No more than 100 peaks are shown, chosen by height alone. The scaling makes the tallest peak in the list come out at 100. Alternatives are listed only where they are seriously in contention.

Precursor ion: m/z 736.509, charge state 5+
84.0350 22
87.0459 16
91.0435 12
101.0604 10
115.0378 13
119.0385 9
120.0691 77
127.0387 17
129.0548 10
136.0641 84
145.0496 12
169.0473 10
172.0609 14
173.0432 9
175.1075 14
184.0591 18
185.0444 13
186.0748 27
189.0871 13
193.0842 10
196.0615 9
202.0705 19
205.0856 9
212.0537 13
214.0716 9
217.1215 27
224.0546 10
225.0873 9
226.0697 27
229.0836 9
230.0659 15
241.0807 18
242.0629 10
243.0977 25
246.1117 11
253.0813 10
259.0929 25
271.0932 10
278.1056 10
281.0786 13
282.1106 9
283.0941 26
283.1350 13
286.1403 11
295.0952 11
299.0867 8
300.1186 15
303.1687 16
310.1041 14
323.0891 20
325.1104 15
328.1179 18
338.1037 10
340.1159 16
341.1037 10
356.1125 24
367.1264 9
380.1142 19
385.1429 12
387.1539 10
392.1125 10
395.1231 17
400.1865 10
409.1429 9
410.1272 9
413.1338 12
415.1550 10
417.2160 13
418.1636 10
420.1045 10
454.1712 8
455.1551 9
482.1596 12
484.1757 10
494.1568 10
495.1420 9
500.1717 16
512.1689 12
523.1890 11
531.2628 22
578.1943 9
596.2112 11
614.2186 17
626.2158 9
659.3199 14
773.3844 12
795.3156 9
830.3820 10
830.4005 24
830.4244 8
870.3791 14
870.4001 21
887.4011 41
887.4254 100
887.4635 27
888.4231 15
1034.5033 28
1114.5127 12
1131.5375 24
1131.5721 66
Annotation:
887.4011 → y(8)
1131.5375 → y(10)
356.1125 → b(5)-H2O
531.2628 → y(4)
614.2186 → b(9)-H2O
500.1717 → b(7)-H2O
659.3199 → y(5)
870.3791 → y(8)-NH3
417.2160 → y(3)
413.1338 → b(6)-H2O
1114.5127 → y(10)-NH3
400.1865 → y(3)-NH3
830.3820 → y(7)
Putative peptide: N[Deamidated]GGGSGSGGYNEGNSGGGQYFGGGQNDNPFGGNQNNQR
Confidence: about even

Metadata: The analysed material came from Bacillus subtilis. Conditions of this sample: extract: phosphopeptide enrichment. Protease for the digest: trypsin. Tandem mass spectra were obtained on TripleTOF 5600.